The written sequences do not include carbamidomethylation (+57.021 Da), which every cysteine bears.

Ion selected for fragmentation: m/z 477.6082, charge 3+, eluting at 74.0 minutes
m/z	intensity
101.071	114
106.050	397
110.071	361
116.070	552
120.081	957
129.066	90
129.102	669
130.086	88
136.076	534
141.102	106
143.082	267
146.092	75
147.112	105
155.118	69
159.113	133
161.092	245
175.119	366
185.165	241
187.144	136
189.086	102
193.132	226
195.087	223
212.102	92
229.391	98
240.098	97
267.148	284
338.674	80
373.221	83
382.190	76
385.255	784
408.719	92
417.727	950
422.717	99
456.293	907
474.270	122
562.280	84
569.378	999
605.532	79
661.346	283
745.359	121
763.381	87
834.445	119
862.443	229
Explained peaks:
120.081: F immonium
175.119: y1
193.132: y3^2+
338.674: b5^2+
382.190: b6^2+
385.255: y3
422.717: b7-H2O^2+
456.293: y4
569.378: y5
745.359: b6-H2O
763.381: b6
834.445: a7
862.443: b7
Ranked matches:
* FRKEDSVIAPIR (0.99)
Modifications: none
Molecular formula: C64H107N19O18
Precursor mass error: -1.0 ppm
Intensity explained: 43%
Backbone bonds with an ion: 6 of 11
Taxon: Caenorhabditis elegans
Residues the ladder does not order: F1-D5, P10-I11

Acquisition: This one is from Caenorhabditis elegans. Conditions of this sample: material: whole animals, neuronal proteins labelled by TurboID; genotype: pkc-1(nj3) loss of function; pan-neuronal TurboID; time: young adult; extract: streptavidin-enriched proteins, total peptides. The digest was prepared with trypsin. Fragmentation by HCD; spectra measured on Q Exactive HF.